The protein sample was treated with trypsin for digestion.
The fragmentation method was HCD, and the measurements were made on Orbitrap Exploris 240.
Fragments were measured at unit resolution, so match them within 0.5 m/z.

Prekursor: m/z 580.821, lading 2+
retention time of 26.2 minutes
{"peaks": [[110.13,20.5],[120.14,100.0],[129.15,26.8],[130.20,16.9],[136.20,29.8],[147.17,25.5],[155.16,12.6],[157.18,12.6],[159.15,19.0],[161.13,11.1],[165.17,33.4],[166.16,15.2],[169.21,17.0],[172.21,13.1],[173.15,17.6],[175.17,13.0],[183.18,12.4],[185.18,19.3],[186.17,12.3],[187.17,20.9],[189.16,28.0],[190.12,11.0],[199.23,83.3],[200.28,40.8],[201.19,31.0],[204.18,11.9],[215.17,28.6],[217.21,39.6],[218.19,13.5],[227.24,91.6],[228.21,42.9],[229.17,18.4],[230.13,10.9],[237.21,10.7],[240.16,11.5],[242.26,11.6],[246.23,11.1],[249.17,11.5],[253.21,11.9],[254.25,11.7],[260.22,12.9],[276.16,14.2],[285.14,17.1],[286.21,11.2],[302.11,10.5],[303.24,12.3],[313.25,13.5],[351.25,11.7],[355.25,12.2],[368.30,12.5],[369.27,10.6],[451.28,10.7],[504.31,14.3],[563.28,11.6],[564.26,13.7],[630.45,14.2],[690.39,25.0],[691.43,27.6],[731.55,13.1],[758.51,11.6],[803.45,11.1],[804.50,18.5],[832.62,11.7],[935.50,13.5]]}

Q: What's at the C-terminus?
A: K = lysine.

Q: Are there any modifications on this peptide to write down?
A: No, none to report.

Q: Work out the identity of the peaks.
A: 147.17 y1 +K, 204.18 y2 +G, 303.24 y3 +V, 504.31 y5 +SN, 690.39 y7 +GE, 803.45 y8 +I, 227.24 b2 +LL, 129.15 y1-H2O, 187.17 y2-NH3, 285.14 y3-H2O, 199.23 a2

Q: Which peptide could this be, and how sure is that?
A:
  LLMIGESNVGK | 99%

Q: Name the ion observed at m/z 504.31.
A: The m/z 504.31 peak is y5, meaning the last 5 residues (SNVGK), charge 1+.

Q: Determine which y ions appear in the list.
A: y1, y2, y3, y5, y7 and y8.

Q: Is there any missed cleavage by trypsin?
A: It has none.

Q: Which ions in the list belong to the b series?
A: b2.